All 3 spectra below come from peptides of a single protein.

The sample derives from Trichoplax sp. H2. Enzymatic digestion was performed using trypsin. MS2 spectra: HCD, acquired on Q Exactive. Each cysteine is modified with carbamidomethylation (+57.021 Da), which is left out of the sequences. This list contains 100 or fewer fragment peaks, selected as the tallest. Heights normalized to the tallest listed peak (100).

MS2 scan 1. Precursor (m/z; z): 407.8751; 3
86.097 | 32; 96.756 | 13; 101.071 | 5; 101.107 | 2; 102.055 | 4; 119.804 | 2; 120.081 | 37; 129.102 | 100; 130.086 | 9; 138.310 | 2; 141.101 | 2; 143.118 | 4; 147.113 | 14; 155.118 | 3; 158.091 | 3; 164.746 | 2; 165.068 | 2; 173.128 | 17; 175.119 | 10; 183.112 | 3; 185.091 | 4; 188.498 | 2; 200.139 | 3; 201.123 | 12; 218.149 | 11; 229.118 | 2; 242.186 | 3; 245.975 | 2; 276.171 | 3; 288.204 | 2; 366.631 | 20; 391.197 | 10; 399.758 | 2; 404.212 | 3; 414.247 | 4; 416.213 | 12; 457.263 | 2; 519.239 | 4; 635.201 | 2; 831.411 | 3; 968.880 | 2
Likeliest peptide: FKDPSKDGEAK (prob. 0.99)
Fragment annotation: 129.102 = y_1-H2O | 120.081 = imm. F | 147.113 = y_1 | 416.213 = y_8++ | 201.123 = y_2-NH3 | 218.149 = y_2 | 391.197 = b_3 | 130.086 = y_1-NH3 | 519.239 = y_5 | 102.055 = imm. E | 404.212 = y_4 | 831.411 = y_8 | 200.139 = y_2-H2O | 276.171 = b_2 | 101.107 = imm. K

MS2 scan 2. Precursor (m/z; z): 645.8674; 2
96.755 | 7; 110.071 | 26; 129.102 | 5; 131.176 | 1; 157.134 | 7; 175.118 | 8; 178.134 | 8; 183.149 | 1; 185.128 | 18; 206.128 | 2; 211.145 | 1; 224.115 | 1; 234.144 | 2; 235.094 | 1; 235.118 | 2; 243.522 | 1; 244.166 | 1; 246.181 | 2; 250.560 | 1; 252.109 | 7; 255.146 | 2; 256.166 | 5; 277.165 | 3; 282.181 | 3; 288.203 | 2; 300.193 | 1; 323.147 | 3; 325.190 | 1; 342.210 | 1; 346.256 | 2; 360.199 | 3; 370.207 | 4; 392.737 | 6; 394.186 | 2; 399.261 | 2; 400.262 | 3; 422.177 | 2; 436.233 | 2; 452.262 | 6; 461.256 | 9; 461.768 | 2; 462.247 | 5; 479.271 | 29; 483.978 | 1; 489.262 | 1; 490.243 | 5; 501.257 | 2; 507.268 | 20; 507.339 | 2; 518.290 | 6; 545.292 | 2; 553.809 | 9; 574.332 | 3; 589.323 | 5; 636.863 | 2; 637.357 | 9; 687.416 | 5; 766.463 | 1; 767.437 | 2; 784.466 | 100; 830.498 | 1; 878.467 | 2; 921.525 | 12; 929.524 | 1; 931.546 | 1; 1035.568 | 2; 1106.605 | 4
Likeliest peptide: LAANHPLLTGQR (prob. 0.99)
Fragment annotation: 784.466 = y_7 | 479.271 = a_5 | 110.071 = imm. H | 507.268 = b_5 | 185.128 = b_2 | 921.525 = y_8 | 637.357 = prec-NH3++ | 553.809 = y_10++ | 175.118 = y_1 | 157.134 = a_2 | 252.109 = internal NH | 452.262 = y_8-H2O++ | 518.290 = y_9++ | 392.737 = y_7++ | 589.323 = y_11++ | 687.416 = y_6 | 256.166 = b_3 | 490.243 = b_5-NH3 | 462.247 = internal NHPL | 1106.605 = y_10 | 370.207 = b_4 | 323.147 = internal ANH | 360.199 = y_3 | 574.332 = y_5 | 545.292 = y_10-NH3++ | 1035.568 = y_9 | 235.118 = internal HP | 767.437 = y_7-NH3 | 394.186 = internal AANH | 636.863 = prec-H2O++ | 224.115 = internal NH-CO | 931.546 = b_9 | 830.498 = b_8 | 183.149 = internal PL-CO | 766.463 = y_7-H2O | 489.262 = b_5-H2O | 211.145 = internal PL

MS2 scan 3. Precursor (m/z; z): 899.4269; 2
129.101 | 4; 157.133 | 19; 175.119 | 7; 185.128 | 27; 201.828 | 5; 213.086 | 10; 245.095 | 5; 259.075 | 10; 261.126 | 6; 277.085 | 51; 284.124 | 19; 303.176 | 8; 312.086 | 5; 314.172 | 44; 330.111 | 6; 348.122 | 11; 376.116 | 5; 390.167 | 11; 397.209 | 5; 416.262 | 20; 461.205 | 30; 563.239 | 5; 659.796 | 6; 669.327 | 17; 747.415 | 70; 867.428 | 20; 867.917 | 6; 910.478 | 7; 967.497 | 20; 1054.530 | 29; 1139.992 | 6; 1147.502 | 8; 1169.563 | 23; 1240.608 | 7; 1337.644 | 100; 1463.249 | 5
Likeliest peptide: LAEM(ox)PADSGYPAYLGAR (prob. 0.99)
Fragment annotation: 1337.644 = y_13 | 747.415 = y_7 | 277.085 = internal EM(ox) | 314.172 = b_3 | 461.205 = b_4 | 1054.530 = y_10 | 185.128 = b_2 | 1169.563 = y_11 | 416.262 = y_4 | 867.428 = prec-CH4SO++ | 967.497 = y_9 | 157.133 = a_2 | 284.124 = internal PAD | 669.327 = y_13++ | 348.122 = internal AEM(ox) | 259.075 = internal EM(ox)-H2O | 303.176 = y_3 | 910.478 = y_8 | 175.119 = y_1 | 330.111 = internal AEM(ox)-H2O | 397.209 = b_4-CH4SO | 245.095 = internal M(ox)P

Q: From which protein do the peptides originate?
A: H(+)-transporting two-sector ATPase (TRIADDRAFT_50246, B3RW75, Trichoplax adhaerens).

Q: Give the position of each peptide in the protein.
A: LAANHPLLTGQR (201-212), LAEMPADSGYPAYLGAR (345-361), FKDPSKDGEAK (566-576).

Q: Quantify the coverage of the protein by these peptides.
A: Out of 597 residues, 40; that is 7%.